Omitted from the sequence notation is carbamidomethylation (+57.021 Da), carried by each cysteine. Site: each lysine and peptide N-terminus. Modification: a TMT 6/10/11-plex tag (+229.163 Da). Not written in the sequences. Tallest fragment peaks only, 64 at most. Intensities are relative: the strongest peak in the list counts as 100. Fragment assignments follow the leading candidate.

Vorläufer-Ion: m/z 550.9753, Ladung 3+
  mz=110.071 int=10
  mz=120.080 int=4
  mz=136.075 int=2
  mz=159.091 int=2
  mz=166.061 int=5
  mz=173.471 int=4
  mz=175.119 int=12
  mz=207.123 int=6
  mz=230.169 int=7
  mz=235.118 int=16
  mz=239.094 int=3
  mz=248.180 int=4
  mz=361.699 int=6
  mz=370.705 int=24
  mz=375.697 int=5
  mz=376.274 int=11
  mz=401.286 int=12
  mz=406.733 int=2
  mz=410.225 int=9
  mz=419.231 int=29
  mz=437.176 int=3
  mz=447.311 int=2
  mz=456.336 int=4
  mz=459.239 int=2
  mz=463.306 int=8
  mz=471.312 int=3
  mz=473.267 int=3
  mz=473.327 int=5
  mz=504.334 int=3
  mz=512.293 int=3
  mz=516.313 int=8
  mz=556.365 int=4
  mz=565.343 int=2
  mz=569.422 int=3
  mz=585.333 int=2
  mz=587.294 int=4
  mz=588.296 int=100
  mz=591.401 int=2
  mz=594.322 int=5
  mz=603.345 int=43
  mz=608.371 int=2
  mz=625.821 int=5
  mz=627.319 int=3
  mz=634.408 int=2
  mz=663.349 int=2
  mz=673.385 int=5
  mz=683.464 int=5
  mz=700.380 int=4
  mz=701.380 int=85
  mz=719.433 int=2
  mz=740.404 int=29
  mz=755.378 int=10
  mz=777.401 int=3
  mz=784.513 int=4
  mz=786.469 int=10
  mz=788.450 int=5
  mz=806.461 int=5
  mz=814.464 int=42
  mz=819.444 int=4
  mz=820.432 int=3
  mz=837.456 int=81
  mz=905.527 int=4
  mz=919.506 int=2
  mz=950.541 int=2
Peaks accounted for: y1 at 175.12, y3 at 401.29, y4 at 516.31, y5 at 603.35, y6 at 740.40, y6++ at 370.71, y7 at 837.46, y7++ at 419.23, y8 at 950.54, b2 at 473.27, b3 at 588.30, b4 at 701.38, b5 at 814.46, b9++ at 625.82, y5-H2O at 585.33, y6-H2O++ at 361.70, y7-H2O at 819.44, y7-NH3 at 820.43, y7-H2O++ at 410.23, a4 at 673.39, a5 at 786.47, PH-CO internal at 207.12, PH internal at 235.12, PHSD internal at 437.18, PHSDLI internal at 663.35, imm H at 110.07, imm W at 159.09, intact tag at 230.17
Best hit: GWDLLPHSDLIR
ID confidence: 0.99
PTMs: only the fixed ones
Elemental formula: C73[13C]4H120N19[15N]O20
Theoretical neutral mass: 1649.9092 Da
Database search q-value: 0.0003
From protein: Autophagy-related protein 27 (CTHT_0007140, G0RYL7)
Location: 318-329
Order not fixed by the main ion series: G1-W2

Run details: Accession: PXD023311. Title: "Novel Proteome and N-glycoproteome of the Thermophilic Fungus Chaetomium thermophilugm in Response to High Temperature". Taxon: Thermochaetoides thermophila. Experimental condition: strain: CGMCC 3.17990; material: mycelium; medium: CCM medium; time: 3 days growth; temperature: 30, 50 and 55 °C mixed in one TMT set; fraction: 11. Proteins were digested with trypsin. Instrument: Q Exactive Plus (fragmentation by HCD).